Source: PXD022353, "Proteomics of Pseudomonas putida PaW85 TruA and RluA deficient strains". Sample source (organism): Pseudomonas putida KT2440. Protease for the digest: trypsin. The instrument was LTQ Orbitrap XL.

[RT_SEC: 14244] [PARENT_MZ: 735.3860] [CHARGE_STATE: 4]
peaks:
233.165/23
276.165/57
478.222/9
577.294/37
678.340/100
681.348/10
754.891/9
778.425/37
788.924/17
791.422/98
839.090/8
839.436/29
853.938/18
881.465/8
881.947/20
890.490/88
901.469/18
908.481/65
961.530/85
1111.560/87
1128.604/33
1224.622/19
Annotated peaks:
y(9)	908.481
y(15)++	788.924
b(6)	778.425
b(9) +FAD	1111.560
b(10) +I	1224.622
b(11)++ +H	681.348
b(12)++ +F	754.891
b(23)+++	839.090
y(5)-NH3	577.294
y(9)-H2O	890.490
b(15)-H2O++	881.465
b(15)-NH3++	881.947
Candidates:
1. RLFFVDFADIHFISALHGTGVGNLYK via the M+1 peak [0.55]
Precursor neutral mass: 2937.515 Da (M+1 peak)